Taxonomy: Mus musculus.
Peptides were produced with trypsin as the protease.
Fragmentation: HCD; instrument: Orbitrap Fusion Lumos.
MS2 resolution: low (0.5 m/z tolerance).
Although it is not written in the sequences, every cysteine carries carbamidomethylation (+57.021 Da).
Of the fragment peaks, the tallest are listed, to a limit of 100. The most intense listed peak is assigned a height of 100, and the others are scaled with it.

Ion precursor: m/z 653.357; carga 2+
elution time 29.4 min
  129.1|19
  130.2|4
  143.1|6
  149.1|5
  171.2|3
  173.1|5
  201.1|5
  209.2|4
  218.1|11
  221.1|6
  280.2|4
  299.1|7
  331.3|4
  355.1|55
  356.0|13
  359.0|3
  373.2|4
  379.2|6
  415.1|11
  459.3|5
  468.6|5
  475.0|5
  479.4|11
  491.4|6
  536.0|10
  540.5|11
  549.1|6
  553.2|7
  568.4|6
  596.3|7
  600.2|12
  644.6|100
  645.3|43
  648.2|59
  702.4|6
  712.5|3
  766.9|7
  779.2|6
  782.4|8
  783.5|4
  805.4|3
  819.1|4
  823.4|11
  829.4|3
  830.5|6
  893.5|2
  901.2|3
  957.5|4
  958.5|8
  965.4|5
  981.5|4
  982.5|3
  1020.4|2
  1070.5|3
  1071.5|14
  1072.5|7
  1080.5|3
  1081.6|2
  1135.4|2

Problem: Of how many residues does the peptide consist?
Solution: Number of residues: 11.

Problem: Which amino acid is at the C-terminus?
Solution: Alanine, i.e. A.

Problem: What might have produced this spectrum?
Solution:
1) QPVAQWHQLKA, probability 0.99

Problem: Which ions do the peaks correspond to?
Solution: y2-NH3 at 201.1 | b2-NH3 at 209.2 | y2 at 218.1 | y3 at 331.3 | b4-NH3 at 379.2 | y4 at 459.3 | b8-H2O²⁺ at 479.4 | y8²⁺ at 491.4 | y9²⁺ at 540.5 | y5 at 596.3 | precursor-H2O²⁺ at 644.6 | precursor-NH3²⁺ at 645.3 | y6 at 782.4 | y6+i at 783.5 | b7-H2O at 829.4 | b7-NH3 at 830.5 | y7-NH3 at 893.5 | b8-H2O at 957.5 | b8-NH3 at 958.5 | y8 at 981.5 | b9-H2O at 1070.5 | b9-NH3 at 1071.5 | b9-NH3+i at 1072.5 | y9 at 1080.5 | y9+i at 1081.6

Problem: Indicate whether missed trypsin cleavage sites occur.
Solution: Cleavage was missed after K10, for a total of 1.

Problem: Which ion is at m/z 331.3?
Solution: m/z 331.3 is labelled y3, which refers to the last 3 residues (LKA), charge 1+.